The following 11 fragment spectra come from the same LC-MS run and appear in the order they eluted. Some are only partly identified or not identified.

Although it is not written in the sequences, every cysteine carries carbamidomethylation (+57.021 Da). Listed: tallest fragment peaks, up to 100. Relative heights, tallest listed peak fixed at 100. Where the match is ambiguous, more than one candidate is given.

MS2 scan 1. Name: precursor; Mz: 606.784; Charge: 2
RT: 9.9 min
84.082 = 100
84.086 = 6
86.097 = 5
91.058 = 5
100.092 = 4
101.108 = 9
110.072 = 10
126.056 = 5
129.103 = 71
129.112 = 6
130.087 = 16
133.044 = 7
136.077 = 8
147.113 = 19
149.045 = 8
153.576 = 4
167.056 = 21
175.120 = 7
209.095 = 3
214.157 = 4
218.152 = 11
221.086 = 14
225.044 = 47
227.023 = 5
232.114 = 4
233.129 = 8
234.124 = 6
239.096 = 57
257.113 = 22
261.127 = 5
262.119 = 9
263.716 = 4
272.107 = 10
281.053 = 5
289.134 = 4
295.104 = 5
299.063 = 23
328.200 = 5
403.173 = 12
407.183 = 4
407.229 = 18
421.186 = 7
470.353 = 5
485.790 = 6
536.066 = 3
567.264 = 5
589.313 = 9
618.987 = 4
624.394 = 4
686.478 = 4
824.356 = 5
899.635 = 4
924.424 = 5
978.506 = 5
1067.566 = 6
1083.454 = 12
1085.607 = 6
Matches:
- KCVEQCPYK isolated at M+1 (confident)
Modifications: only the fixed ones; Calculated mass: 1210.5475 Da; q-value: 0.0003; Protein match: Nitrite oxidoreductase subunit B (narH, Q1PZD5); Neutral mass: 1211.553 Da (M+1 peak)
Fragment matches: 147.113 = y1, 407.229 = y3, 567.264 = y4, 824.356 = y6, 1083.454 = y8, 289.134 = b2, 403.173 = b6++, 129.103 = y1-H2O, 130.087 = y1-NH3, 272.107 = b2-NH3, 101.108 = a1, 84.082 = imm(K-NH3), 133.044 = imm(C(cam)), 136.077 = imm(Y)

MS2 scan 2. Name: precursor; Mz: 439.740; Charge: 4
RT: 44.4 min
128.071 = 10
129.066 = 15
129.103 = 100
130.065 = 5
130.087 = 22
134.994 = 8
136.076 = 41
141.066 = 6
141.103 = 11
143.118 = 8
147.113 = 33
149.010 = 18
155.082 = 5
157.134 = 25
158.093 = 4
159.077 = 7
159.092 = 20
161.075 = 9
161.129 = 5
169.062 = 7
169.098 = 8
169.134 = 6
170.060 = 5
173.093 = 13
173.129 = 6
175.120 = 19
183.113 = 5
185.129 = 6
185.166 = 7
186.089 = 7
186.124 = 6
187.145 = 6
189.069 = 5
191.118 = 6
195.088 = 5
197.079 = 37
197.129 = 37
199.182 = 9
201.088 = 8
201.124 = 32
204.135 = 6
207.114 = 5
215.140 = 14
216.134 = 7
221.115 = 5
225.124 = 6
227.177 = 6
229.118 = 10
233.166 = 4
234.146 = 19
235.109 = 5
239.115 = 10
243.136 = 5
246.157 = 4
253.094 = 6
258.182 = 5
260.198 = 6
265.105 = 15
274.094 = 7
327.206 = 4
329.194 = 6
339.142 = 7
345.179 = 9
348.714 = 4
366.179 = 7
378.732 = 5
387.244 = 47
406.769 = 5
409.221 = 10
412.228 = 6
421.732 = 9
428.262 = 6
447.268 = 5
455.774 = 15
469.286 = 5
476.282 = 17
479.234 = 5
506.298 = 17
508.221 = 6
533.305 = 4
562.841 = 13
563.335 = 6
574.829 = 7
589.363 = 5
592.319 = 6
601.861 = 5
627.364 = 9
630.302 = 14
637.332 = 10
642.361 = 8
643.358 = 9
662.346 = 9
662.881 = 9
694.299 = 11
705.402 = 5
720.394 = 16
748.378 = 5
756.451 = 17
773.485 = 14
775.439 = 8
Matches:
- KGMDAELTHPAIFR[+14.0157]R (probable)
Modifications: methylation on R14; Calculated mass: 1754.9250 Da; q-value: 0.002; Protein match: Putative PQQ biosynthesis protein C (pqqC, Q1PYI1); Neutral mass: 1754.931 Da
Fragment matches: 175.120 = y1, 773.485 = y6, 387.244 = y6++, 455.774 = y7++, 506.298 = y8++, 562.841 = y9++, 627.364 = y10++, 662.881 = y11++, 720.394 = y12++, 186.124 = b2, 158.093 = y1-NH3, 756.451 = y6-NH3, 378.732 = y6-NH3++, 169.098 = b2-NH3

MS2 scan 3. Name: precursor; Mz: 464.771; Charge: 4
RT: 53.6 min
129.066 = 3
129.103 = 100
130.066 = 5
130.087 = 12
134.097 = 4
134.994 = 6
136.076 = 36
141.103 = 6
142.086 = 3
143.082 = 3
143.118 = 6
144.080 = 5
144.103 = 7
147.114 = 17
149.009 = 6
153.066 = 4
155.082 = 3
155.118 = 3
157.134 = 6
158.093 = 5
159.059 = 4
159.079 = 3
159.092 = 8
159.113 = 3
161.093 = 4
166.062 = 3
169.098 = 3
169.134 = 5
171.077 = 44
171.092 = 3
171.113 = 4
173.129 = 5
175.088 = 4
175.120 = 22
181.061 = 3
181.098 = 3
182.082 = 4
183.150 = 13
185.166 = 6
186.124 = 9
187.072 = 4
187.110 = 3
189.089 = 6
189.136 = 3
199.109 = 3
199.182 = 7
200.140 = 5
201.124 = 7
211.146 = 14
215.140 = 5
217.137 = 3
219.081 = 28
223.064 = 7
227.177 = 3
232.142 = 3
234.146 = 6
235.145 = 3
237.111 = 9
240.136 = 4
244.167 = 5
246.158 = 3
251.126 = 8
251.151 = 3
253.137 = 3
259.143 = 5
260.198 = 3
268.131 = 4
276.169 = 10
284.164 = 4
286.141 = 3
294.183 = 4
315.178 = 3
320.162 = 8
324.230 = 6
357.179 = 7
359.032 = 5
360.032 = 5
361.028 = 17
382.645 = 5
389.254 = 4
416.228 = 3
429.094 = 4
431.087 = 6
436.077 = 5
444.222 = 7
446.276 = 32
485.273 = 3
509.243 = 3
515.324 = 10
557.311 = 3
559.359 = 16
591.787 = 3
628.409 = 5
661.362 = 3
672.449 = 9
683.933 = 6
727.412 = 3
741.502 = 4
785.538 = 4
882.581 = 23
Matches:
- DMGGKPSTAKPLLLGITR isolated at M+1 (confident)
Modifications: none; Calculated mass: 1854.0397 Da; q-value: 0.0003; Protein match: DNA-directed RNA polymerase subunit beta' (rpoC, Q1Q127); Neutral mass: 1855.055 Da (M+1 peak)
Fragment matches: 175.120 = y1, 276.169 = y2, 389.254 = y3, 446.276 = y4, 559.359 = y5, 672.449 = y6, 785.538 = y7, 882.581 = y8, 683.933 = y13++, 158.093 = y1-NH3, 259.143 = y2-NH3, 186.124 = y3-H2O++, 219.081 = a2, 268.131 = int(PST-H2O), 286.141 = int(PST), 324.230 = int(PLL), 357.179 = int(PSTA), 485.273 = int(PSTAK)

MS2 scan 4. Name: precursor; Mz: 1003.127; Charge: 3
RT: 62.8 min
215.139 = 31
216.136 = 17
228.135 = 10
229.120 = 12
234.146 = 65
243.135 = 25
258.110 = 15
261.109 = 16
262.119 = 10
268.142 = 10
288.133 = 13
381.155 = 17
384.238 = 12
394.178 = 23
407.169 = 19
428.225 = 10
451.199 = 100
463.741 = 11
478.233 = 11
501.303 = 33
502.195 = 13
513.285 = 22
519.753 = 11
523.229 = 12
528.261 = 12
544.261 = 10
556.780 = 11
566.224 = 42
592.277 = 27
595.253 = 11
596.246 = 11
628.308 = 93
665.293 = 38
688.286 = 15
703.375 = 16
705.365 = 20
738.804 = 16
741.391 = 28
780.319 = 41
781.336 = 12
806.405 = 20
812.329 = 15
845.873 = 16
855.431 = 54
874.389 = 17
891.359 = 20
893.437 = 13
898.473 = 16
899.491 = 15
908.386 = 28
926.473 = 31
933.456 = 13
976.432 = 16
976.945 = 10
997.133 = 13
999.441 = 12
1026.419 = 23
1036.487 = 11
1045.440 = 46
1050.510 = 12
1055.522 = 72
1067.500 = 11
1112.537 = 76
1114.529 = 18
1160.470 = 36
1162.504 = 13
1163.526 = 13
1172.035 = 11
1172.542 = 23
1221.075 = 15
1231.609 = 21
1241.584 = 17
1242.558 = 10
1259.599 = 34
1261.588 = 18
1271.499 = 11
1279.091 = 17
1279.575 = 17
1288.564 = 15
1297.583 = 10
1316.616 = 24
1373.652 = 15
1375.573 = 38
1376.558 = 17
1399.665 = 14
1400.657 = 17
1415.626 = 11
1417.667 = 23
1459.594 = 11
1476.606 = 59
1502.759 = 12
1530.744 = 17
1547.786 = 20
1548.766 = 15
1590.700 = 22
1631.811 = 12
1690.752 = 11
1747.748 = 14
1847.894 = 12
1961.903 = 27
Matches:
- GRAVEDLNAEGFGTLTSQDHQDVDGCSK isolated at M+1 (confident)
Modifications: only the fixed ones; Calculated mass: 3005.3421 Da; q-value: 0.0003; Protein match: Nitrite oxidoreductase subunit C (nrxC, Q1PZD4); Neutral mass: 3006.359 Da (M+1 peak)
Fragment matches: 234.146 = y2, 394.178 = y3, 451.199 = y4, 566.224 = y5, 665.293 = y6, 780.319 = y7, 908.386 = y8, 1045.440 = y9, 523.229 = y9++, 1160.470 = y10, 1375.573 = y12, 688.286 = y12++, 1476.606 = y13, 738.804 = y13++, 1690.752 = y15, 845.873 = y15++, 1747.748 = y16, 874.389 = y16++, 976.432 = y18++, 384.238 = b4, 513.285 = b5, 628.308 = b6, 741.391 = b7, 855.431 = b8, 428.225 = b8++, 926.473 = b9, 463.741 = b9++, 1055.522 = b10, 528.261 = b10++, 1112.537 = b11, 556.780 = b11++, 1259.599 = b12, 1316.616 = b13, 1417.667 = b14, 1530.744 = b15, 1631.811 = b16, 1961.903 = b19, 1221.075 = b23++, 216.136 = y2-H2O, 891.359 = y8-NH3, 1271.499 = y11-NH3, 1459.594 = y13-NH3, 268.142 = b3-NH3, 519.753 = b10-NH3++, 1241.584 = b12-H2O, 1242.558 = b12-NH3, 1399.665 = b14-H2O, 1400.657 = b14-NH3, 898.473 = a9, 1231.609 = a12, 1502.759 = a15, 215.139 = int(TL), 228.135 = int(LN), 229.120 = int(VE), 258.110 = int(AEG), 262.119 = int(GFG), 381.155 = int(QDH)

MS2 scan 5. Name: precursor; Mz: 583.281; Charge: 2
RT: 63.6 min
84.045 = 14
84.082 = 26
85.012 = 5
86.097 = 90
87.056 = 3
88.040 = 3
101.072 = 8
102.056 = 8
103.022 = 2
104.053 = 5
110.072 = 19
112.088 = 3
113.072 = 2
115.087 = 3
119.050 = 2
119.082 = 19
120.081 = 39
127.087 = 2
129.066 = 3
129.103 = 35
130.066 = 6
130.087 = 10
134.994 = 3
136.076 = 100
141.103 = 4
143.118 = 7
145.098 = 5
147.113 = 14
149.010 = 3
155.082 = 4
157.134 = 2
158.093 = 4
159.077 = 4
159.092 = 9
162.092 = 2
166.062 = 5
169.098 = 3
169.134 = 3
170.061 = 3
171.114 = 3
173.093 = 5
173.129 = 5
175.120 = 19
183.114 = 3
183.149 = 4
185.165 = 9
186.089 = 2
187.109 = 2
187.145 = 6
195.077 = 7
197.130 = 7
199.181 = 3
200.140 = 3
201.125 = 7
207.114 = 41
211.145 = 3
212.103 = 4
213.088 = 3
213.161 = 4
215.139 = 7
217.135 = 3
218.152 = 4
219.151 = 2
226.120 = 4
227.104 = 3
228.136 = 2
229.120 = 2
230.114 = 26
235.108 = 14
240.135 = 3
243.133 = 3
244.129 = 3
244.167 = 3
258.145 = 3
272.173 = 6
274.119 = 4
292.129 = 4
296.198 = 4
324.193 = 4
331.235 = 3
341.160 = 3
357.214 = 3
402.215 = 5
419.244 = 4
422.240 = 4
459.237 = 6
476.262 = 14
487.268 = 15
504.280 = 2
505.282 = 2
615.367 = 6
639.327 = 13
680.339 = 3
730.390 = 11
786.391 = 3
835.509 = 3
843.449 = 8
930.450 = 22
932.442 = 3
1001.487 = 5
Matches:
- YASGFYGPFR isolated at M+1 (confident)
Modifications: none; Calculated mass: 1163.5400 Da; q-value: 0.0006; Neutral mass: 1164.547 Da (M+1 peak)
Fragment matches: 175.120 = y1, 419.244 = y3, 476.262 = y4, 639.327 = y5, 786.391 = y6, 930.450 = y8, 1001.487 = y9, 235.108 = b2, 158.093 = y1-NH3, 402.215 = y3-NH3, 459.237 = y4-NH3, 207.114 = a2, 274.119 = int(SGF-H2O), 292.129 = int(SGF), 112.088 = imm(R-NH3), 120.081 = imm(F), 136.076 = imm(Y)

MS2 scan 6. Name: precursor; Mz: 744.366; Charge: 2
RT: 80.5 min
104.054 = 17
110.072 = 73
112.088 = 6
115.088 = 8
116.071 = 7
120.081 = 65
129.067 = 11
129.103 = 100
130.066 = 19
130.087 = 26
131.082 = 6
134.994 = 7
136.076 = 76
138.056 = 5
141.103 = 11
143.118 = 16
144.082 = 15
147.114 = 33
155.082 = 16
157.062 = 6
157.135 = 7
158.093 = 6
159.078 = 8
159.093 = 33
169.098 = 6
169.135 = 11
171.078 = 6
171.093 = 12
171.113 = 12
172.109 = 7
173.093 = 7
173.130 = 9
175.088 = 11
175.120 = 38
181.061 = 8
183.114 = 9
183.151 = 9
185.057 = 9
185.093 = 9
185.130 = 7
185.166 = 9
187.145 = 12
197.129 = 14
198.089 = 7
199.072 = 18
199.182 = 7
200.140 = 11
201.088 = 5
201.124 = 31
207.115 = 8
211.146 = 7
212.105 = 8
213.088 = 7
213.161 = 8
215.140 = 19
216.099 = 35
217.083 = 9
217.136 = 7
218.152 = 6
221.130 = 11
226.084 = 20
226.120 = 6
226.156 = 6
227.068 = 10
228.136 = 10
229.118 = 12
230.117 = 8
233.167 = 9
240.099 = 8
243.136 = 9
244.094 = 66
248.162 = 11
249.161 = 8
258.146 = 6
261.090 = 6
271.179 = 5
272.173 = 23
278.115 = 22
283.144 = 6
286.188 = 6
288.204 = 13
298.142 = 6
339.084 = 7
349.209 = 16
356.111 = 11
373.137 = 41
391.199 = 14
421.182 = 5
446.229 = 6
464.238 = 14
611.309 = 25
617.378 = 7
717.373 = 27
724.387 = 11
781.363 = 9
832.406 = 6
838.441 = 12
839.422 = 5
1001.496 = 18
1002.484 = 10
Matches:
- NEEIYNIFDTTK isolated at M+1 (confident)
Modifications: none; Calculated mass: 1485.6987 Da; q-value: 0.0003; Protein match: Citrate (Re)-synthase (cimA, A0A2C9CFY0); Neutral mass: 1486.717 Da (M+1 peak)
Fragment matches: 147.114 = y1, 248.162 = y2, 349.209 = y3, 464.238 = y4, 611.309 = y5, 724.387 = y6, 838.441 = y7, 1001.496 = y8, 244.094 = b2, 373.137 = b3, 129.103 = y1-H2O, 130.087 = y1-NH3, 446.229 = y4-H2O, 226.084 = b2-H2O, 227.068 = b2-NH3, 356.111 = b3-NH3, 216.099 = a2, 391.199 = int(IYN), 120.081 = imm(F), 136.076 = imm(Y)

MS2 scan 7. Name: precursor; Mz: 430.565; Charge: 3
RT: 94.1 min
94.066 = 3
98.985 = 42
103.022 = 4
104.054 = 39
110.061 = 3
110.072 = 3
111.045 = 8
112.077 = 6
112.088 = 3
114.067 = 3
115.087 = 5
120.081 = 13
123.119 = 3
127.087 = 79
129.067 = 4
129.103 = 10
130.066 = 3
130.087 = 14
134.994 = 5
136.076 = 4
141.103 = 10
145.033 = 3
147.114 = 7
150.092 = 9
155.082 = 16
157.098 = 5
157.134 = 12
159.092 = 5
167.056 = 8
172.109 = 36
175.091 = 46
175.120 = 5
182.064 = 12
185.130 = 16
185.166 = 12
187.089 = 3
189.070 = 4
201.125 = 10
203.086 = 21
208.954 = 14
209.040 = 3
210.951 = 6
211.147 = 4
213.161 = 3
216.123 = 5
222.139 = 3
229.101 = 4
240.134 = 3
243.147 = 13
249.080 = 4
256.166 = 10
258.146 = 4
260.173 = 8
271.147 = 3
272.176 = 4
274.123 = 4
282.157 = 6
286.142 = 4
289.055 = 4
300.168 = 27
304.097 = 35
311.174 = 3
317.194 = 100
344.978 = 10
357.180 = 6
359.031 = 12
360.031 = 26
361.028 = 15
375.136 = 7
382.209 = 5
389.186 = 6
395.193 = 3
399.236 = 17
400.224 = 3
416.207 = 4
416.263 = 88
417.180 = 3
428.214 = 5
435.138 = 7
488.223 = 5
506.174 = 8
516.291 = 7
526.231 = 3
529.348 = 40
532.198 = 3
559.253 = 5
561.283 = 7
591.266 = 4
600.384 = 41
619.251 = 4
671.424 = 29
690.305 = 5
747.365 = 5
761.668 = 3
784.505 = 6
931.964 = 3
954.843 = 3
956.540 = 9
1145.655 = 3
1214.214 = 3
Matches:
- AMMGDIAALVGAR[+14.0157] (likely)
Neutral mass: 1288.673 Da
Fragment matches: 260.173 = y2, 317.194 = y3, 416.263 = y4, 529.348 = y5, 600.384 = y6, 671.424 = y7, 784.505 = y8, 203.086 = b2, 506.174 = b5, 690.305 = b7, 172.109 = y1-NH3, 243.147 = y2-NH3, 300.168 = y3-NH3, 399.236 = y4-NH3, 175.091 = a2, 129.067 = int(GA), 129.103 = int(VG-CO), 157.098 = int(VG), 157.134 = int(IA-CO), 185.130 = int(IA), 185.166 = int(LV-CO), 189.070 = int(MG), 213.161 = int(LV), 256.166 = int(IAA), 286.142 = int(GDI), 304.097 = int(MGD), 357.180 = int(GDIA), 417.180 = int(MGDI), 435.138 = int(MMGD), 104.054 = imm(M)

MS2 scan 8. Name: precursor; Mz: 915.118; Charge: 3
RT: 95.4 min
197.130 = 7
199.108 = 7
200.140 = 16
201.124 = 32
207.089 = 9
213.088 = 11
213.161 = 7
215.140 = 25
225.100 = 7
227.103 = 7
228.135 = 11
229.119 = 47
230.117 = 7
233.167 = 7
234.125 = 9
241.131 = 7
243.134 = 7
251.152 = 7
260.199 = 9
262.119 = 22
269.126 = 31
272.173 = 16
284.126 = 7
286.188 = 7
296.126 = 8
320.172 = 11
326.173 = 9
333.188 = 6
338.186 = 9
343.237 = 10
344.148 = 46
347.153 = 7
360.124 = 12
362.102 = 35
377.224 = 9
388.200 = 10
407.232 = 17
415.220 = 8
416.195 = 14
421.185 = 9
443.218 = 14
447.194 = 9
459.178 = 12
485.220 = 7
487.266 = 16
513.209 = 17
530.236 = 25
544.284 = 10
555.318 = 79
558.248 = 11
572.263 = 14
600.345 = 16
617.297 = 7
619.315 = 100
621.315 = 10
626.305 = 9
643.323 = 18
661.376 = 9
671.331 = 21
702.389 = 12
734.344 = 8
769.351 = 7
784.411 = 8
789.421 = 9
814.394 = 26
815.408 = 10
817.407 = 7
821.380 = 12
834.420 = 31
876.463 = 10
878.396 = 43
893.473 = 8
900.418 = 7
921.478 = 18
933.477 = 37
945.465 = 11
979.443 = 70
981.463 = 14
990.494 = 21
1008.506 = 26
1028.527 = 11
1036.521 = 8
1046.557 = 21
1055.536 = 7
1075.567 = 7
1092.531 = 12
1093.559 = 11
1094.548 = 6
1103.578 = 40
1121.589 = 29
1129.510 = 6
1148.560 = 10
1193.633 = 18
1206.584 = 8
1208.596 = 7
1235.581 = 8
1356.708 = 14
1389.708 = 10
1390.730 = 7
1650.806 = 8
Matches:
- IDDVEVIHSLPGNFNITGSDPDM[+15.9949]LK isolated at M+1 (confident)
Modifications: oxidation on M23; Calculated mass: 2741.3218 Da; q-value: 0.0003; Neutral mass: 2742.332 Da (M+1 peak)
Fragment matches: 260.199 = y2, 407.232 = y3, 619.315 = y5, 734.344 = y6, 821.380 = y7, 878.396 = y8, 979.443 = y9, 1092.531 = y10, 1206.584 = y11, 1036.521 = y19++, 229.119 = b2, 344.148 = b3, 443.218 = b4, 572.263 = b5, 671.331 = b6, 784.411 = b7, 921.478 = b8, 1008.506 = b9, 1121.589 = b10, 1389.708 = b13, 1650.806 = b15, 343.237 = y3-CH4SO, 555.318 = y5-CH4SO, 814.394 = y8-CH4SO, 1028.527 = y10-CH4SO, 990.494 = b9-H2O, 1103.578 = b10-H2O, 817.407 = b15-NH3++, 201.124 = a2, 415.220 = a4, 893.473 = a8, 269.126 = int(PGN), 320.172 = int(IHS-H2O), 338.186 = int(IHS), 360.124 = int(PDM[+15.9949]), 416.195 = int(PGNF), 459.178 = int(DDVE), 530.236 = int(PGNFN), 643.323 = int(PGNFNI)

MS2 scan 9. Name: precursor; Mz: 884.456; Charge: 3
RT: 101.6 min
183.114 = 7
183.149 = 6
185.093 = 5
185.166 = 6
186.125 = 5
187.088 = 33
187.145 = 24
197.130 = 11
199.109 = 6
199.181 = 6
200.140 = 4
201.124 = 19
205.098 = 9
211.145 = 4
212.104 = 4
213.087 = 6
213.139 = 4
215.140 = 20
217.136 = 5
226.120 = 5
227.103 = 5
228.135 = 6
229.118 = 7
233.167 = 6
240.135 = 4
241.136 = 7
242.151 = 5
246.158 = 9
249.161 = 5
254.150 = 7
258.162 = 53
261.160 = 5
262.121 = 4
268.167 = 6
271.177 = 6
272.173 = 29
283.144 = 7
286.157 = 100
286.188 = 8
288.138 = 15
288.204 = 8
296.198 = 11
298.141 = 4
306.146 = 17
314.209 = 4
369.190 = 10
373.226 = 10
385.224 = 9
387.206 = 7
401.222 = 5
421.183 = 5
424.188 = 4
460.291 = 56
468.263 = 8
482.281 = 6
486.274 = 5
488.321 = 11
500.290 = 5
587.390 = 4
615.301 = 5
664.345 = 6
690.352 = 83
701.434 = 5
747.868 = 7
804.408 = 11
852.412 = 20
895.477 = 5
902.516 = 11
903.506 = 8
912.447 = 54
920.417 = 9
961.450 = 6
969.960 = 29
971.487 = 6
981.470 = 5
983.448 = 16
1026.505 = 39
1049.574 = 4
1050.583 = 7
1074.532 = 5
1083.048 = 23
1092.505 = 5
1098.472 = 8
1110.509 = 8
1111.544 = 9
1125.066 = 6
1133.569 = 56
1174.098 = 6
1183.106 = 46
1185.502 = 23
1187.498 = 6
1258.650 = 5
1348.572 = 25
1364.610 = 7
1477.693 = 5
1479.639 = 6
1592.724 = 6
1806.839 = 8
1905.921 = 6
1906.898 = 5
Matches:
- VWVTLLDSEIDLREENYDATLR isolated at M+1 (confident)
Modifications: none; Calculated mass: 2649.3286 Da; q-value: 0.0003; Protein match: Putative NAD(P) oxidoreductase, FAD-containing subunit (KsCSTR_29670, Q1Q5P1); Neutral mass: 2650.346 Da (M+1 peak)
Fragment matches: 288.204 = y2, 460.291 = y4, 981.470 = y8, 1110.509 = y9, 690.352 = y11++, 747.868 = y12++, 804.408 = y13++, 912.447 = y15++, 969.960 = y16++, 1026.505 = y17++, 1083.048 = y18++, 1133.569 = y19++, 1183.106 = y20++, 286.157 = b2, 385.224 = b3, 486.274 = b4, 271.177 = y2-NH3, 186.125 = y3-H2O++, 1092.505 = y9-H2O, 1477.693 = y12-NH3, 961.450 = y16-NH3++, 1074.532 = y18-NH3++, 1125.066 = y19-NH3++, 1174.098 = y20-H2O++, 468.263 = b4-H2O, 258.162 = a2, 183.114 = int(VT-H2O), 187.145 = int(TL-CO), 197.130 = int(TL-H2O), 201.124 = int(VT), 215.140 = int(TL), 229.118 = int(LD), 296.198 = int(VTL-H2O), 314.209 = int(VTL), 387.206 = int(WVT), 500.290 = int(WVTL)

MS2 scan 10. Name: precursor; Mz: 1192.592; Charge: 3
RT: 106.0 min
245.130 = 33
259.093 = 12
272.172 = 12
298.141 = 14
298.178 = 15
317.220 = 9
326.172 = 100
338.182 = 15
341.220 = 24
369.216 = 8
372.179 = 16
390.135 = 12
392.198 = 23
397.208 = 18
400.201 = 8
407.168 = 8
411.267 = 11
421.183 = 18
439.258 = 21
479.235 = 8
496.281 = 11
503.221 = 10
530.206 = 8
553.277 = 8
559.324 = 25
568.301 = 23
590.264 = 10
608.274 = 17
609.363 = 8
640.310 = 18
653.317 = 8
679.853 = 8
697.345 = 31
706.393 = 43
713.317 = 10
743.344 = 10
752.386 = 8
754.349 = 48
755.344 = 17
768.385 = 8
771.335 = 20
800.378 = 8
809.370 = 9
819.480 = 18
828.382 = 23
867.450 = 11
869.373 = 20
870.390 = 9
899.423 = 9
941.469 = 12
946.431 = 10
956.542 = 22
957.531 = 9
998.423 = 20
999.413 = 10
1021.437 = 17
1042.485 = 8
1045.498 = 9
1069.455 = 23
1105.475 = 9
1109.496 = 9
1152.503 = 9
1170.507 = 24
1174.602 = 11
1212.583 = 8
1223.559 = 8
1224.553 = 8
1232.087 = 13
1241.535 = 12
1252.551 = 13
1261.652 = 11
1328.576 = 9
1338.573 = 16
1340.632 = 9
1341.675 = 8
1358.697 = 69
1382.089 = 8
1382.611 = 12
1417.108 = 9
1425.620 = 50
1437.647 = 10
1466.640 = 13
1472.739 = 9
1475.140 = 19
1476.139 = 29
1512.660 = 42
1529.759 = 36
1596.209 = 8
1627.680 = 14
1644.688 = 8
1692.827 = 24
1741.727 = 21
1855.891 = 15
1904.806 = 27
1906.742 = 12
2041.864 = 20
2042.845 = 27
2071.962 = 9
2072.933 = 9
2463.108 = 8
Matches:
- VAPEVLEEMLPFFSEYYGNPSSMHIFGGQVAK isolated at M+2 (probable)
Modifications: none; Calculated mass: 3572.6996 Da; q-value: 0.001; Protein match: Cysteine desulfurase (nifS, Q1Q2D8); Neutral mass: 3574.754 Da (M+2 peak)
Fragment matches: 317.220 = y3, 559.324 = y6, 706.393 = y7, 819.480 = y8, 956.542 = y9, 1174.602 = y11, 1261.652 = y12, 1358.697 = y13, 679.853 = y13++, 1472.739 = y14, 1529.759 = y15, 1692.827 = y16, 1855.891 = y17, 2071.962 = y19, 1232.087 = y22++, 397.208 = b4, 496.281 = b5, 609.363 = b6, 867.450 = b8, 1341.675 = y13-NH3, 1223.559 = y22-NH3++, 369.216 = a4, 298.141 = int(APE), 326.172 = int(PEV), 372.179 = int(LEE), 390.135 = int(EEM), 392.198 = int(PFF), 439.258 = int(PEVL), 479.235 = int(PFFS), 503.221 = int(LEEM), 568.301 = int(PEVLE), 608.274 = int(PFFSE), 697.345 = int(PEVLEE), 771.335 = int(PFFSEY)

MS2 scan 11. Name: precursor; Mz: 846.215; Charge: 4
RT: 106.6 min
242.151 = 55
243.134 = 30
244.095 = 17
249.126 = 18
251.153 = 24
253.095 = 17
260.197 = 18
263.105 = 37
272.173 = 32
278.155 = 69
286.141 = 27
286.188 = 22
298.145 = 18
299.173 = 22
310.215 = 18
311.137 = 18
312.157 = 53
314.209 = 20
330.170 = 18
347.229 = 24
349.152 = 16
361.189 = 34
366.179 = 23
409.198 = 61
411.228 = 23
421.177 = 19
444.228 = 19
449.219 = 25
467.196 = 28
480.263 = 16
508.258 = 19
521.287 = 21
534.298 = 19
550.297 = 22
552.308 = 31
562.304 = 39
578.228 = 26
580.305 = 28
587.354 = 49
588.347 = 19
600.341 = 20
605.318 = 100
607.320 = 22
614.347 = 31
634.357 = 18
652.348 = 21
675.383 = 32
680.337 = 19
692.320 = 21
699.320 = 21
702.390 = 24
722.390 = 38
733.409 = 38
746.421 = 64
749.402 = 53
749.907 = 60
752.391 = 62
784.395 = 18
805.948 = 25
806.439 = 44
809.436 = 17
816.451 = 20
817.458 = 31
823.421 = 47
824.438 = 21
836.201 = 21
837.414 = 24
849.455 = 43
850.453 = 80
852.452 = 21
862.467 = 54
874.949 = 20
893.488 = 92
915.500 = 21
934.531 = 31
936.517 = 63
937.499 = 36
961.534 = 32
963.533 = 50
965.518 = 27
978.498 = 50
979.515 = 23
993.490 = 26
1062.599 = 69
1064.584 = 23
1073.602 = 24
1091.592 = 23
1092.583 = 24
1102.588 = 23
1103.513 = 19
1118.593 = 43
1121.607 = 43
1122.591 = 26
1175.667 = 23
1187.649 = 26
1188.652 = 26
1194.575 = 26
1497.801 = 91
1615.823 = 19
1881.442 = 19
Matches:
- VLTLDLHAAQIQGFFDIPVDHLLAFPVMMK isolated at M+2 (probable)
Modifications: none; Calculated mass: 3378.7872 Da; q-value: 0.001; Protein match: Ribose-phosphate pyrophosphokinase (PrsA, Q1Q7H2); Neutral mass: 3380.831 Da (M+2 peak)
Fragment matches: 278.155 = y2, 409.198 = y3, 508.258 = y4, 605.318 = y5, 752.391 = y6, 823.421 = y7, 936.517 = y8, 1497.801 = y13, 749.402 = y13++, 805.948 = y14++, 314.209 = b3, 934.531 = b9, 1062.599 = b10, 1175.667 = b11, 588.347 = b11++, 299.173 = int(IQG), 310.215 = int(IPV), 312.157 = int(PVD), 330.170 = int(TLD), 366.179 = int(DLH), 449.219 = int(PVDH), 467.196 = int(GFFD), 562.304 = int(PVDHL), 675.383 = int(PVDHLL), 749.907 = y13++ isotope

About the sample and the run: The study's record names Candidatus Kuenenia stuttgartensis and Candidatus Brocadia sapporoensis. Sample details: material: enrichment culture biomass. The protease here was trypsin. The measurements used Q Exactive as the mass spectrometer and HCD for fragmentation.